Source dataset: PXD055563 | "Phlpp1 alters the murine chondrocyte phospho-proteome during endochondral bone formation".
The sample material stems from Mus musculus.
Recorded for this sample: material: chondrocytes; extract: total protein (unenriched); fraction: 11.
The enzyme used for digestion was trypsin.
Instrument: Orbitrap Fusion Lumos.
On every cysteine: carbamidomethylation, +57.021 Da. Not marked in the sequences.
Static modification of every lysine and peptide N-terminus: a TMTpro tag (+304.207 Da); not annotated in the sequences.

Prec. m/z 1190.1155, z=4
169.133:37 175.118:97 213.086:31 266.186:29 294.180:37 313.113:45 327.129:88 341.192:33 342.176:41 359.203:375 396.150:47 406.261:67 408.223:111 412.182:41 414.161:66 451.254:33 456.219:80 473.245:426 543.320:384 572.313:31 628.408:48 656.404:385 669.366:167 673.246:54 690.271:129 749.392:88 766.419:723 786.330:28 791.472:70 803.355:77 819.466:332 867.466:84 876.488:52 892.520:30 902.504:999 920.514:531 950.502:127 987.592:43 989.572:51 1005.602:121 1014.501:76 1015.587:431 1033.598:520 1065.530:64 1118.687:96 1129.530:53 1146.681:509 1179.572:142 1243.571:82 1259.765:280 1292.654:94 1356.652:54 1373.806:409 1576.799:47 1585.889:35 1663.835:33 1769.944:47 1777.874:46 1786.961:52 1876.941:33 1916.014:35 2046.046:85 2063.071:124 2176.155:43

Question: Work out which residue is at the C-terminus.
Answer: That is arginine (R).

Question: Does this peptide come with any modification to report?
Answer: Yes, this peptide has oxidation on M32.

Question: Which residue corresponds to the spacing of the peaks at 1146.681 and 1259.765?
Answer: Spacing 113.084 -> leucine or isoleucine (L/I), residue mass 113.084.

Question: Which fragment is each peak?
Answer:
ion	m/z
y1	175.118
internal PD	213.086
internal PPV	294.180
internal NPD	327.129
y3-H2O	341.192
y3-NH3	342.176
y3	359.203
b1	406.261
internal PPVN	408.223
internal PDNS	414.161
y4-NH3	456.219
y4	473.245
b2	543.320
y5	572.313
a3	628.408
b3	656.404
y6	669.366
internal PDNSFE	690.271
y7-NH3	749.392
y7	766.419
a4	791.472
b4	819.466
y8	867.466
a5	892.520
b5-H2O	902.504
b5	920.514
y9-CH4SO	950.502
a6	1005.602
y9	1014.501
b6-H2O	1015.587
b6	1033.598
y10-CH4SO	1065.530
a7	1118.687
y10	1129.530
b7	1146.681
y11-CH4SO	1179.572
y11	1243.571
b8	1259.765
y12-CH4SO	1292.654
y12	1356.652
b9	1373.806
y15-CH4SO	1576.799
b11	1585.889
y16-CH4SO	1663.835
b13-NH3	1769.944
y17-CH4SO	1777.874
b13	1786.961
y18-CH4SO	1876.941
b14-H2O	1916.014
b15-NH3	2046.046
b15	2063.071
b16	2176.155

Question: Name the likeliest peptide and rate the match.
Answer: THLYTLILNPDNSFEILVDQSVVNSGNLLNDM[Oxidation]TPPVNPSR
Conf.: very strong, 99%

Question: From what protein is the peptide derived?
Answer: Calnexin (Canx, P35564), residues 236 to 275.

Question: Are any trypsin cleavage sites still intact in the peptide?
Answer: None.